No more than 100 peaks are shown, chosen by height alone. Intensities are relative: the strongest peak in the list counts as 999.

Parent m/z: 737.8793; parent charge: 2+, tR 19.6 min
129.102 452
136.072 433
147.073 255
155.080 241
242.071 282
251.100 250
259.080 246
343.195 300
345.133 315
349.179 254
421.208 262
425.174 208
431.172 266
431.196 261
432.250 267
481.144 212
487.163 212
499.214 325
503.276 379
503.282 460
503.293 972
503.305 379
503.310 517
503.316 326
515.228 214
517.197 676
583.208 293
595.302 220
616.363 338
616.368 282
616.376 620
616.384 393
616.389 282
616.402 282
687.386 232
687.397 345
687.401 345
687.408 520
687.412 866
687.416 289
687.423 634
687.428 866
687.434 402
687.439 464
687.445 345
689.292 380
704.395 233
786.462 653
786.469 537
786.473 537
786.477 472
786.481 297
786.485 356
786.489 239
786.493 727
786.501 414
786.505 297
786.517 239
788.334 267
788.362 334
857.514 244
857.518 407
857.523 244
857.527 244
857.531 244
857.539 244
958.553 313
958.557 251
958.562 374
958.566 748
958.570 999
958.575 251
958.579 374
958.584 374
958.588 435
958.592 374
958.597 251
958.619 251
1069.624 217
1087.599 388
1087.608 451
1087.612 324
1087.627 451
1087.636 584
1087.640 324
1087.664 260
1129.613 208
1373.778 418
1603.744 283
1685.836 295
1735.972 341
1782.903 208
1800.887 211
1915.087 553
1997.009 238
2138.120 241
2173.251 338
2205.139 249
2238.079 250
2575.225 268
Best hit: GDSQETAVAIASRLG
Confidence in the match: confident
Molecular formula: C60H103N19O24; Calculated mass: 1473.7423 Da; Error: +1.2 ppm; Bonds covered: 8 of 14; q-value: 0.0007; Species: Homo sapiens; Precursor neutral mass: 1473.744 Da
Explained peaks: [(242.07, "b3-H2O"), (432.25, "y4"), (503.29, "y5"), (517.20, "b5"), (616.38, "y6"), (687.42, "y7"), (689.29, "b7"), (786.49, "y8"), (788.33, "b8"), (857.52, "y9"), (958.57, "y10"), (1069.62, "y11-H2O"), (1087.61, "y11")]

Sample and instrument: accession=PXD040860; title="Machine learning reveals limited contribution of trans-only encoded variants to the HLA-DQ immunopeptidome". The sample was sourced from Homo sapiens. Sample conditions: run type: fraction series; strain: IHW09060; material: HLA-homozygous B lymphoblastoid cells; medium: RPMI with 15% fetal bovine serum and sodium pyruvate; extract: HLA-DQ-bound peptides (SPVL3 antibody affinity eluate); fraction: RP-HPLC fraction 22. The spectra come from peptides that were not subjected to protease digestion. The data come from TripleTOF 5600.